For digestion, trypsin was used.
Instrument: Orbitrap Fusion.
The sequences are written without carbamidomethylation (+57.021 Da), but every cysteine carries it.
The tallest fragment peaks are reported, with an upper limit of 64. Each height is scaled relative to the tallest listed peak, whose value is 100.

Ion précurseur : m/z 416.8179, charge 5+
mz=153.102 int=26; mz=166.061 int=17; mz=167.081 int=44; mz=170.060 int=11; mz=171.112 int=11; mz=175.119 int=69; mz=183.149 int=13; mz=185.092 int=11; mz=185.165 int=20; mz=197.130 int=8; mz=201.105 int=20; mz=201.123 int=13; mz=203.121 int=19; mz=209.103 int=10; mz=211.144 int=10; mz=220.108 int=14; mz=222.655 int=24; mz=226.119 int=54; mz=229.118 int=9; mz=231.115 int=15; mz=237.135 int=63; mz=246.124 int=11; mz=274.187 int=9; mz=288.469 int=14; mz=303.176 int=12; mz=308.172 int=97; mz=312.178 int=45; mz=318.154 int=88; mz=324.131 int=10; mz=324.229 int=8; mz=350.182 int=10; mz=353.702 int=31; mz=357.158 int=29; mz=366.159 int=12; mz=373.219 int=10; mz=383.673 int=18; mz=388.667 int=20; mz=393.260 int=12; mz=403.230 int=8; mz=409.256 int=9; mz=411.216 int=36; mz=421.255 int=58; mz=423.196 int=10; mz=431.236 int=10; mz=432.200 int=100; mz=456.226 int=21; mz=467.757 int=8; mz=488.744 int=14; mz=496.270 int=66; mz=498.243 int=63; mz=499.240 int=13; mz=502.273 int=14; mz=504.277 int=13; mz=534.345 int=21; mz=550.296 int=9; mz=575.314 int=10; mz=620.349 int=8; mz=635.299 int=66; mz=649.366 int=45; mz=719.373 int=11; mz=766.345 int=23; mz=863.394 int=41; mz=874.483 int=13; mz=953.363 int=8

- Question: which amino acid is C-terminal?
  That is arginine (R).

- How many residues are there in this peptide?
  The peptide has 18 residues.

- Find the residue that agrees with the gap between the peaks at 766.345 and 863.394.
  The residue mass of proline (P) is 97.053, which matches the gap of 97.049.

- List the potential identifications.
  VHALIDPQMVIPMHGEHR
Match confidence: 99%
Also possible: -

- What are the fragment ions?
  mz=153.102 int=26 ?; mz=166.061 int=17 ?; mz=167.081 int=44 ?; mz=170.060 int=11 ?; mz=171.112 int=11 ?; mz=175.119 int=69 y(1); mz=183.149 int=13 int(IP-CO); mz=185.092 int=11 ?; mz=185.165 int=20 ?; mz=197.130 int=8 ?; mz=201.105 int=20 ?; mz=201.123 int=13 int(ID-CO); mz=203.121 int=19 int(MV-CO); mz=209.103 int=10 int(HA); mz=211.144 int=10 int(IP); mz=220.108 int=14 ?; mz=222.655 int=24 ?; mz=226.119 int=54 int(PQ); mz=229.118 int=9 int(ID); mz=231.115 int=15 int(MV); mz=237.135 int=63 b(2); mz=246.124 int=11 ?; mz=274.187 int=9 ?; mz=288.469 int=14 y(7)^3; mz=303.176 int=12 ?; mz=308.172 int=97 b(3); mz=312.178 int=45 y(2); mz=318.154 int=88 y(5)^2; mz=324.131 int=10 int(HGE); mz=324.229 int=8 ?; mz=350.182 int=10 ?; mz=353.702 int=31 ?; mz=357.158 int=29 int(PQM); mz=366.159 int=12 int(PMH); mz=373.219 int=10 ?; mz=383.673 int=18 y(6)^2; mz=388.667 int=20 ?; mz=393.260 int=12 a(4); mz=403.230 int=8 ?; mz=409.256 int=9 ?; mz=411.216 int=36 ?; mz=421.255 int=58 b(4); mz=423.196 int=10 y(7)-H2O^2; mz=431.236 int=10 ?; mz=432.200 int=100 y(7)^2; mz=456.226 int=21 int(PQMV); mz=467.757 int=8 ?; mz=488.744 int=14 y(8)^2; mz=496.270 int=66 ?; mz=498.243 int=63 y(4); mz=499.240 int=13 ?; mz=502.273 int=14 ?; mz=504.277 int=13 ?; mz=534.345 int=21 b(5); mz=550.296 int=9 ?; mz=575.314 int=10 ?; mz=620.349 int=8 ?; mz=635.299 int=66 y(5); mz=649.366 int=45 b(6); mz=719.373 int=11 ?; mz=766.345 int=23 y(6); mz=863.394 int=41 y(7); mz=874.483 int=13 b(8); mz=953.363 int=8 ?

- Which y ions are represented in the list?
  y1, y2, y4, y5, y6, y7 and y8.

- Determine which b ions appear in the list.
  b2, b3, b4, b5, b6 and b8.

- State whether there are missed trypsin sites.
  Zero missed sites.